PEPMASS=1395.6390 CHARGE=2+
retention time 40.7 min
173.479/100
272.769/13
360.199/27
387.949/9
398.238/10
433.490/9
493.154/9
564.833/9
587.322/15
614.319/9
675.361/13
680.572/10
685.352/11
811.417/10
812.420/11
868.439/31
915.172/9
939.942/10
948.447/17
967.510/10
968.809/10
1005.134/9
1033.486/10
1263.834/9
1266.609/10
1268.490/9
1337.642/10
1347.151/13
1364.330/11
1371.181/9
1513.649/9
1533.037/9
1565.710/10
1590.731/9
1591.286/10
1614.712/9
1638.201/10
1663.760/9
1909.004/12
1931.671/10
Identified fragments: 360.199 = y4, 587.322 = y6 +NI, 811.417 = y8 +HS, 868.439 = y9 +G, 967.510 = y10 +V, 685.352 = b8
Interpretation: LASGEAVGLPEGQFGNS(ph)EVGHSNIGAGR
Match confidence: 60%
Observed mass: 2789.263 Da

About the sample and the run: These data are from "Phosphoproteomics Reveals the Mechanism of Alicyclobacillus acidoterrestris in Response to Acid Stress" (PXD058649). The sample was taken from Alicyclobacillus acidoterrestris. Experimental condition: material: cells; medium: AAM medium. Digested with trypsin. Fragmentation: HCD; instrument: Q Exactive HF.